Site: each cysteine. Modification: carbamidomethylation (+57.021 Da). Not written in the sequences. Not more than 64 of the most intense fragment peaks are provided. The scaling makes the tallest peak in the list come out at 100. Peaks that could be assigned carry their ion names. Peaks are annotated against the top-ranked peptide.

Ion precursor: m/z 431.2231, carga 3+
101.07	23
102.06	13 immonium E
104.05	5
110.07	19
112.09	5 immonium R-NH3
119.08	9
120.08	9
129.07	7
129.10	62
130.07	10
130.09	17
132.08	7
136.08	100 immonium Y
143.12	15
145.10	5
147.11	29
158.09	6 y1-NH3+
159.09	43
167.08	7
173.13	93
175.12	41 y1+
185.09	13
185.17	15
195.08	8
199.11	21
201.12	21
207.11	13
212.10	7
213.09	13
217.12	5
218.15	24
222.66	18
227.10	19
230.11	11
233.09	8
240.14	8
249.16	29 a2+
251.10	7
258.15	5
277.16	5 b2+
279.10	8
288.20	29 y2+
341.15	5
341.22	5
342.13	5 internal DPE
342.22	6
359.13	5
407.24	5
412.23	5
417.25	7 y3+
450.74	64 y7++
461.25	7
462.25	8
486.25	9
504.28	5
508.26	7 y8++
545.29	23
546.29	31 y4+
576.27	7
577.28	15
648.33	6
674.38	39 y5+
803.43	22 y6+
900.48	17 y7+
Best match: LYDPEKEELR [99%]
PTMs: none; Chemical formula: C57H90N14O20; Monoisotopic mass: 1290.6456 Da; Mass error: +1.5 ppm; Matched intensity: 38%; Backbone bonds with an ion: 8 of 9; Measured neutral mass: 1290.647 Da; Residues whose order the peaks leave open: L1-Y2

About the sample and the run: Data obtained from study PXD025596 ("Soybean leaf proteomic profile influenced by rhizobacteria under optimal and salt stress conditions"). The sample analysed here came from Glycine max. The sample: material: leaf; setting: growth chamber, vermiculite; time: 28 days after planting. Proteins were digested with trypsin. The experiment used Q Exactive HF as its mass spectrometer.